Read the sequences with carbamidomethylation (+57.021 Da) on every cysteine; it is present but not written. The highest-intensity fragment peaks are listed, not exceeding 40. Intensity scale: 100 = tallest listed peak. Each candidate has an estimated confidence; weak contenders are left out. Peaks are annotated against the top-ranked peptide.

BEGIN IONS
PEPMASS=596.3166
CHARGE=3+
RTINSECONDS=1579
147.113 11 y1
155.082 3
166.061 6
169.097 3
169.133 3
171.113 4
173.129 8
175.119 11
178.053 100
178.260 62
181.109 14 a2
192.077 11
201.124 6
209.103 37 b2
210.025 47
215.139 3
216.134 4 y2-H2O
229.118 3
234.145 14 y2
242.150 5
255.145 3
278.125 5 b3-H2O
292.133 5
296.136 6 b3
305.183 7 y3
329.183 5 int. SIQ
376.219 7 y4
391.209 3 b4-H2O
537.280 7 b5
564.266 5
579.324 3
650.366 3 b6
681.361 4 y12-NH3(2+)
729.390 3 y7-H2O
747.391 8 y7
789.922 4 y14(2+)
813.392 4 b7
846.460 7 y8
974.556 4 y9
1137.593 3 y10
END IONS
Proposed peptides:
1. AHSIQIM[+31.9898]KVEEIAASK (prob. 0.90)
Modifications: dioxidation on M7; Chemical formula: C76H131N21O26S; Monoisotopic mass: 1785.9295 Da; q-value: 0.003; From protein: Large ribosomal subunit protein eL20 (RPL18A, Q02543); Stretches of unproven order: A1-H2, I4-Q5, E10-I12

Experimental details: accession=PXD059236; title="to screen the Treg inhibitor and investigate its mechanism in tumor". The material is from Homo sapiens. The study repurposes the cardiac glycoside Lanatoside C (Lac) as an inhibitor of the FOXP3/RUNX1 complex in regulatory T cells. Lac causes proteasomal degradation of RUNX1. To find the E3 ligase responsible, HEK293T cells expressing tagged RUNX1 were treated with MG132 and Lac, and RUNX1 immunoprecipitates (with IgG control) were analysed by IP-MS in three biological replicates. Experimental condition: strain: HEK293T expressing RUNX1-Clu-Myc; genotype: overexpression of RUNX1-Clu-Myc; treatment: MG132 then Lanatoside C; dose: MG132 5 µM; time: MG132 1 h, then Lanatoside C 6 h. enzyme=trypsin. The mass spectrometer used was Orbitrap Fusion Lumos, with HCD as the fragmentation method.